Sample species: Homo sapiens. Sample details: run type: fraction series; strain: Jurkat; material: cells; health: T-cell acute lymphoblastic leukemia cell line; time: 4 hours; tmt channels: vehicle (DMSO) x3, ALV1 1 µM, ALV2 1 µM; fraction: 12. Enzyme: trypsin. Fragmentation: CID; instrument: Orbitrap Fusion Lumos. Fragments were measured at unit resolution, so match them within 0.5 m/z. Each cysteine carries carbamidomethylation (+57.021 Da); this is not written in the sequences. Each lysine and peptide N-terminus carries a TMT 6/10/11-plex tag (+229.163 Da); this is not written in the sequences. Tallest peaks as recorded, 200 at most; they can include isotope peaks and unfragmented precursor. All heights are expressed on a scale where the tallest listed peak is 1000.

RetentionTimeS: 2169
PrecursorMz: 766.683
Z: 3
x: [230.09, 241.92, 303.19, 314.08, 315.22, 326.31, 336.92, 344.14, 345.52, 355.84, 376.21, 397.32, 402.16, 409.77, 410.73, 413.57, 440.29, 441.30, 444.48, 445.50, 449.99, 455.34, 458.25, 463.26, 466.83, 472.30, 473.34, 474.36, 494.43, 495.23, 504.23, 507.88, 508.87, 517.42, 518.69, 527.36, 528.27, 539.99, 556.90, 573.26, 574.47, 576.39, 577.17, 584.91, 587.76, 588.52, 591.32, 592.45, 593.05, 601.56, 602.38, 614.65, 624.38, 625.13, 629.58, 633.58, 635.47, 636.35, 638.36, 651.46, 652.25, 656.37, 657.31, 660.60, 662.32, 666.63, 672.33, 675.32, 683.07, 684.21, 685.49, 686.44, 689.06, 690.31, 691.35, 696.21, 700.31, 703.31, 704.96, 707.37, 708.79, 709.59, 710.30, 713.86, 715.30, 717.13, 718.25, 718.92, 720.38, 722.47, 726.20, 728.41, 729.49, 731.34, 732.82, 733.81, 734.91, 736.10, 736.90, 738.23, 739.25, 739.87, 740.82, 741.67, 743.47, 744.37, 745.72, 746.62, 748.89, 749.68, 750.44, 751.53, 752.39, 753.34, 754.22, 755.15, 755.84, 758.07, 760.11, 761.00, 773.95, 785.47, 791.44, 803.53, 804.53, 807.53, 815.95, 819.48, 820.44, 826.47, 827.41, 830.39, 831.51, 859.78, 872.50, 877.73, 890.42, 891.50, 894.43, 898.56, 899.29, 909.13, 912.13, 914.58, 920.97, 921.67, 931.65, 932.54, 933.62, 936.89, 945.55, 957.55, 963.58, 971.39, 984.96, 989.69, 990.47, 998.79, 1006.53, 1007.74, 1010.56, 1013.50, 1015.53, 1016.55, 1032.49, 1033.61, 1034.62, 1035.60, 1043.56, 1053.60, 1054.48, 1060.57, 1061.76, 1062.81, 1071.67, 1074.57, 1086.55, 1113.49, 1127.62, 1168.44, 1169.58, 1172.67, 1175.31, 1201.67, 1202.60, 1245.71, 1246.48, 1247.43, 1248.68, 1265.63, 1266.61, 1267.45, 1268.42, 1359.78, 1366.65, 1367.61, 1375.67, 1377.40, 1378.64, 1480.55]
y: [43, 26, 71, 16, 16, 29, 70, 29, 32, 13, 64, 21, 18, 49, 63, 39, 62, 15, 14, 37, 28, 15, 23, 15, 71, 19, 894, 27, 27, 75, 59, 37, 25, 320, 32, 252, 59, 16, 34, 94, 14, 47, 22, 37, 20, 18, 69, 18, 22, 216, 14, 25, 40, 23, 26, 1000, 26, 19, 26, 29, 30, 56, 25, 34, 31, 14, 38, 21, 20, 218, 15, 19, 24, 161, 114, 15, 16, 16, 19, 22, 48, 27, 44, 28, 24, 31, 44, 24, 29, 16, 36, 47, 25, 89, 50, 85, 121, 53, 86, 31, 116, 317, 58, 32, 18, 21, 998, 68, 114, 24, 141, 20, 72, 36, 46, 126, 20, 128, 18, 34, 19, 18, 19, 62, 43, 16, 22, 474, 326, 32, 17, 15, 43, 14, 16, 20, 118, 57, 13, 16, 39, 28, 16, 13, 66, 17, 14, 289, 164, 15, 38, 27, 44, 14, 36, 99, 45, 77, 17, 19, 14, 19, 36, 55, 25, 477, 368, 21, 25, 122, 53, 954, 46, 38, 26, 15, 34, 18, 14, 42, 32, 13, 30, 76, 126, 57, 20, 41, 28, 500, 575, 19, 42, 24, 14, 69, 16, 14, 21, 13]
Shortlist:
#1 NCSVELTPDYSM[+15.9949]ESHQR: very high
Modifications: oxidation on M12; Theoretical neutral mass: 2297.0255 Da; Taxon: Homo sapiens; Residues the ladder does not order: N1-C2, P8-D9, S11-M12, Q16-R17
Explained peaks: y(2) (303.19) | y(3) (440.29) | y(3) isotope (441.30) | b(2) (504.23) | b(7)++ (517.42) | y(4) (527.36) | y(4) isotope (528.27) | b(3)-H2O (573.26) | b(3) (591.32) | b(3) isotope (592.45) | y(10)++ (633.58) | y(5)-H2O (638.36) | y(5) (656.37) | y(5) isotope (657.31) | y(11)++ (684.21) | b(4) (690.31) | y(12)-H2O++ (731.34) | b(5) (819.48) | y(7) (890.42) | y(7) isotope (891.50) | b(6) (932.54) | b(6) isotope (933.62) | b(15)-H2O++ (989.69) | b(7)-NH3 (1016.55) | b(7) (1033.61) | b(7) isotope (1034.62) | y(8) or b(16)-H2O++ (1053.60) | b(9) (1245.71) | y(10) (1265.63)